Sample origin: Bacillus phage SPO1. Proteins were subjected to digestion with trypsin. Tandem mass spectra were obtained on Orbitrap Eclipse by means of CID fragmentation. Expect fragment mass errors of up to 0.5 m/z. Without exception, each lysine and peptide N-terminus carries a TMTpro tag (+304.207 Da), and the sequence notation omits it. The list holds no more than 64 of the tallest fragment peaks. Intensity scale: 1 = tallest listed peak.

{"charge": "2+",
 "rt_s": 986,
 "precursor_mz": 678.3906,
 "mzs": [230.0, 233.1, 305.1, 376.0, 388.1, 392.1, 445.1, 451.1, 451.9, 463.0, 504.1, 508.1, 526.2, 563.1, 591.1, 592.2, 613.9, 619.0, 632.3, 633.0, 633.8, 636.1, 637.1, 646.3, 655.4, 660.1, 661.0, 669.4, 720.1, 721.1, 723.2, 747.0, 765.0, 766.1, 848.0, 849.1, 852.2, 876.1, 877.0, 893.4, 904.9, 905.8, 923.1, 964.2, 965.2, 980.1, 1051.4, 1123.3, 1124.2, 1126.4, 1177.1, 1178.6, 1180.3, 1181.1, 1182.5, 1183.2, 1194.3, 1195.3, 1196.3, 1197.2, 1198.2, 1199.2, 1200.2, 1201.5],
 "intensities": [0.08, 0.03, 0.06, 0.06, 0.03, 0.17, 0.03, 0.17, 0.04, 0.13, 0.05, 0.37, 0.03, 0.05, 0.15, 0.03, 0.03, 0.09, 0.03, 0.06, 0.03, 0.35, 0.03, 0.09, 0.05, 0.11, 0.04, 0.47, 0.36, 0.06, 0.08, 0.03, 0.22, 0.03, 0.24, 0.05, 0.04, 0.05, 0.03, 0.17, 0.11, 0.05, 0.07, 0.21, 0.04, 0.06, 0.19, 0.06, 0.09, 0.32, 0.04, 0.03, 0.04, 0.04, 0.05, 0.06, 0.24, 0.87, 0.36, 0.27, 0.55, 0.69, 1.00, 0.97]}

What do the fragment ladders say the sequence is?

From precursor m/z 678.3906 and charge 2+, the neutral mass comes to 1354.767 Da.

y-ion ladder, read starting at the C-terminus, from H2O plus a proton (19.018):
y1 451.1: +432.1 = K(+304.21)
y2 508.1: +57.0 = G
y3 636.1: +128.0 = Q
y4 765.0: +128.9 = E
y5 893.4: +128.4 = Q
y6 964.2: +70.8 = A
Gap between the last y ion and the whole peptide (MH+): 391.6 = S with the terminal +304.21

b series, N-terminal residue first, counted from a proton (1.007):
b1 392.1: +391.1 = S with the terminal +304.21
b2 463.0: +70.9 = A
b3 591.1: +128.1 = Q
b4 720.1: +129.0 = E
b5 848.0: +127.9 = Q
Remaining mass between the last b ion and MH+ - H2O: 489.8 = a gap consistent with G + K(+304.21)

Match = SAQEQGK, mass (calc.) = 1354.770 Da.

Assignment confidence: 99%
Assignments: y1 = 451.1; y2 = 508.1; y3 = 636.1; y4 = 765.0; y5 = 893.4; y6 = 964.2; b1 = 392.1; b2 = 463.0; b3 = 591.1; b4 = 720.1; b5 = 848.0; y3-NH3 = 619.0; b2-H2O = 445.1; a3 = 563.1; precursor-H2O^2 = 669.4; y1 iso1 = 451.9; b3 iso1 = 592.2; y3 iso1 = 637.1; b4 iso1 = 721.1; y4 iso1 = 766.1; b5 iso1 = 849.1; y6 iso1 = 965.2